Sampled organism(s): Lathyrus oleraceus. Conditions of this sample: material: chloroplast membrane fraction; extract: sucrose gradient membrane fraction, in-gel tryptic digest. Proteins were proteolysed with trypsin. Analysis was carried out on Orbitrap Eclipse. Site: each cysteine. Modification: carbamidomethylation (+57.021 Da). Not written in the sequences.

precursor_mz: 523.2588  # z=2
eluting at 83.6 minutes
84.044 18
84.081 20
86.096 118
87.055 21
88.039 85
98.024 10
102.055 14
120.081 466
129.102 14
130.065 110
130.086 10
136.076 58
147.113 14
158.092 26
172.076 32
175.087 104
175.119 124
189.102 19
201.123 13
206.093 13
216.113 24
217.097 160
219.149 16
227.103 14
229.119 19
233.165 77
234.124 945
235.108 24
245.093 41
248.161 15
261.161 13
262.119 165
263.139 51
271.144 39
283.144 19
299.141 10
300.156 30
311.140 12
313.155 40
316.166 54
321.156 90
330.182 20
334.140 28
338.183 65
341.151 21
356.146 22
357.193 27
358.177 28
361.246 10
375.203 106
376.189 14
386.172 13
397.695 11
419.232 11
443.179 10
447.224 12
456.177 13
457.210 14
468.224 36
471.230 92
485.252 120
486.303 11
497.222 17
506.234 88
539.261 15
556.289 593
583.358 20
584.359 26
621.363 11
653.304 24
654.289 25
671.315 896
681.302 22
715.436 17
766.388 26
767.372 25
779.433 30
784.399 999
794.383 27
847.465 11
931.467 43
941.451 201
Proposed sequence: NFLDAFYR
Estimated confidence: very strong, 99%
PTMs: none | Chemical formula: C50H68N12O13 | Matched intensity: 78% | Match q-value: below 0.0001 | From protein: Hypoxanthine-guanine phosphoribosyltransferase (KIW84_040450, A0A9D4X5A5) | Protein positions: 103-110 | Observed mass: 1044.503 Da | Order taken from the database: none
Fragment matches: imm(L/I) 86.096, a(1) 87.055, imm(D) 88.039, imm(F) 120.081, imm(Y) 136.076, y(1)-NH3 158.092, y(1) 175.119, LD-CO internal 201.123, LD internal 229.119, FL-CO internal 233.165, a(2) 234.124, b(2)-NH3 245.093, FL internal 261.161, b(2) 262.119, FY-CO internal 283.144, LDA internal 300.156, FY internal 311.140, y(2)-NH3 321.156, DAF internal 334.140, y(2) 338.183, b(3)-H2O 357.193, b(3)-NH3 358.177, b(3) 375.203, FLD internal 376.189, FLDA internal 447.224, y(3)-NH3 468.224, y(3) 485.252, y(4)-NH3 539.261, y(4) 556.289, y(5)-H2O 653.304, y(5)-NH3 654.289, y(5) 671.315, y(6)-H2O 766.388, y(6)-NH3 767.372, y(6) 784.399, y(7) 931.467